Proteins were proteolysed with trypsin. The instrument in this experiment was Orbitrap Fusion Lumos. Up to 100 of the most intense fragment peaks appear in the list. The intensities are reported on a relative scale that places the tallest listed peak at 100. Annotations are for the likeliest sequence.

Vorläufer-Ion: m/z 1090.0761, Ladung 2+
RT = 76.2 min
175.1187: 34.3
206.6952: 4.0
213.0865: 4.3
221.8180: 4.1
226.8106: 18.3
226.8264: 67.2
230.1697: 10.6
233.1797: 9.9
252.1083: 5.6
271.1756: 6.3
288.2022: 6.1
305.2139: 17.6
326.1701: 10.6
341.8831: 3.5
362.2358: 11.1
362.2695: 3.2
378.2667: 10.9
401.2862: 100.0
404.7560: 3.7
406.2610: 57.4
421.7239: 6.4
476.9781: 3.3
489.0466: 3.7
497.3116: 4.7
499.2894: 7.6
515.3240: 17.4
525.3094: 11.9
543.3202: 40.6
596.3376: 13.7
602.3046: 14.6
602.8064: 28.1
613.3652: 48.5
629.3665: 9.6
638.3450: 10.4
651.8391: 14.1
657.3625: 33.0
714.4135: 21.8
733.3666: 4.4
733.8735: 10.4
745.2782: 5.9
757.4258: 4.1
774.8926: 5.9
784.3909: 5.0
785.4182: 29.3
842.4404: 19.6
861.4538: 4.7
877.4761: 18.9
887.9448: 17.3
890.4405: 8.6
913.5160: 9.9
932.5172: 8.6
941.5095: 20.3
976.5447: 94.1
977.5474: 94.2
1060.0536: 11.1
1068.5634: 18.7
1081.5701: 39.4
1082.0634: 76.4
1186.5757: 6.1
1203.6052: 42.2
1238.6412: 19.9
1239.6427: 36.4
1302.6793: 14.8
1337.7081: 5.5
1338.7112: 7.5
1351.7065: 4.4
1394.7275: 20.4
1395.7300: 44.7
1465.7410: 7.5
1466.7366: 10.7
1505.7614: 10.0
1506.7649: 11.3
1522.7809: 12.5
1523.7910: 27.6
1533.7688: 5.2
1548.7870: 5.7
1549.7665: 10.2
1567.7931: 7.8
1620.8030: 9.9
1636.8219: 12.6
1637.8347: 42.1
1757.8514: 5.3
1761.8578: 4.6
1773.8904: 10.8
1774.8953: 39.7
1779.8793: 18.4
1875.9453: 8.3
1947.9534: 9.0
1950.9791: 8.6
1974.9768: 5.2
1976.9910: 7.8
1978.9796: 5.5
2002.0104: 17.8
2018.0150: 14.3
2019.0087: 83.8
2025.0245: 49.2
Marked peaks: [(175.1187, "y1"), (213.0865, "int(PD)"), (252.1083, "int(HN)"), (271.1756, "y2-NH3"), (288.2022, "y2"), (305.2139, "cleaved tag"), (326.1701, "int(PDI)"), (378.2667, "a1"), (401.2862, "y3"), (406.2610, "b1"), (499.2894, "y4-NH3"), (515.3240, "a2"), (525.3094, "b2-H2O"), (543.3202, "b2"), (596.3376, "y5-NH3"), (602.3046, "b8²⁺"), (613.3652, "y5"), (629.3665, "a3"), (651.8391, "b9²⁺"), (657.3625, "b3"), (714.4135, "y6"), (733.3666, "b10²⁺"), (757.4258, "a4"), (774.8926, "b11-H2O²⁺"), (785.4182, "b4"), (842.4404, "b5"), (877.4761, "y7"), (913.5160, "a6"), (941.5095, "b6"), (976.5447, "y8"), (977.5474, "y8 iso1"), (1081.5701, "p-NH3²⁺"), (1082.0634, "p-NH3²⁺ iso1"), (1186.5757, "b8-NH3"), (1203.6052, "b8"), (1238.6412, "y10"), (1302.6793, "b9"), (1337.7081, "y11"), (1338.7112, "y11 iso1"), (1394.7275, "y12"), (1465.7410, "b10"), (1466.7366, "b10 iso1"), (1505.7614, "y13-NH3"), (1506.7649, "y13-NH3 iso1"), (1522.7809, "y13"), (1549.7665, "b11-NH3"), (1636.8219, "y14"), (1773.8904, "y15")]
ID: [TMTpro]-THNQGVFDVYTPDILR (prob. 99%)
Calculated monoisotopic mass: 2178.1394 Da
Precursor mass error: -0.8 ppm
Explained intensity: 60%
Precursor neutral mass: 2178.138 Da
Order not fixed by the main ion series: F7-D8, P12-D13